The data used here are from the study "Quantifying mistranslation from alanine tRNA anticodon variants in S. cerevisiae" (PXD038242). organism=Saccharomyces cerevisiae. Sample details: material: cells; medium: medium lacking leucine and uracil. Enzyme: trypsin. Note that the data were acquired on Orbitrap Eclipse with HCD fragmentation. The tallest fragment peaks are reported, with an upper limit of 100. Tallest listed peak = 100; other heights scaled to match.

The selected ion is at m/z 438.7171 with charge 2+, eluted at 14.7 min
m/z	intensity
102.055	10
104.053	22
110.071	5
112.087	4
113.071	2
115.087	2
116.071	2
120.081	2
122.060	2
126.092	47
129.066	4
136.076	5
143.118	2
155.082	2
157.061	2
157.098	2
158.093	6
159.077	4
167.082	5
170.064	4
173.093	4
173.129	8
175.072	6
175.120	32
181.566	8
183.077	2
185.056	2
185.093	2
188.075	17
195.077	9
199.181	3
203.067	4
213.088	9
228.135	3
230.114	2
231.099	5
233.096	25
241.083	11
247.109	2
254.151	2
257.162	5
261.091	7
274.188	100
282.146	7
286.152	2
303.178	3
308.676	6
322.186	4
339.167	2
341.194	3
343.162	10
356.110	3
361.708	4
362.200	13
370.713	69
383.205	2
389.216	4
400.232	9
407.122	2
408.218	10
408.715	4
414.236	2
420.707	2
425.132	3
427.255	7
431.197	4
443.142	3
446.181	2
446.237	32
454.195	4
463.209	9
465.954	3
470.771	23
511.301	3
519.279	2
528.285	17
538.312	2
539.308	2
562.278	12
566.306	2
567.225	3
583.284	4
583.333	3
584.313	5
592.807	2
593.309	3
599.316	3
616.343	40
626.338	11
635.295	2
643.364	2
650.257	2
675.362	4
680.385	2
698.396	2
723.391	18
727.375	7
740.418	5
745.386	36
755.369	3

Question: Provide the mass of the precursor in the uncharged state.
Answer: The m/z less the proton mass (1.00728), all multiplied by 2, is 875.420 Da.

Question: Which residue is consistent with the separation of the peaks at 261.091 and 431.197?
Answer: It works out to 170.106, which fits lysine (K) with acetylation (residue mass 170.106).

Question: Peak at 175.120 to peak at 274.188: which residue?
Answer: The spacing comes out at 99.068. That corresponds to valine (V), residue mass 99.068.

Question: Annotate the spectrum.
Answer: 175.12 [y1 +R]; 274.19 [y2 +V]; 389.22 [y3 +D]; 446.24 [y4 +G]; 616.34 [y5 +K[Acetyl]]; 308.68 [y5++]; 745.39 [y6 +E]; 261.09 [b2 +ME]; 431.20 [b3 +K[Acetyl]]; 158.09 [y1-NH3]; 257.16 [y2-NH3]; 599.32 [y5-NH3]; 727.38 [y6-H2O]; 233.10 [a2]; 343.16 [internal-K[Acetyl]GD]; 102.06 [Imm-E]; 104.05 [Imm-M]; 112.09 [Imm-R-NH3]; 126.09 [Imm-K(ac)-NH3]; 143.12 [Imm-K(ac)]

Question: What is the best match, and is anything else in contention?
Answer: MEK[Acetyl]GDVR
Confidence: 99%

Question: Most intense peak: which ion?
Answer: m/z 274.188 represents y2, namely the last 2 residues (VR), charge 1+.

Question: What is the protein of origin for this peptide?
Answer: NADP-dependent alcohol dehydrogenase 6 (ADH6, Q04894), residues 340 to 346.

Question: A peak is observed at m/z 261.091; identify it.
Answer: m/z 261.091 represents b2, namely the first 2 residues (ME), charge 1+.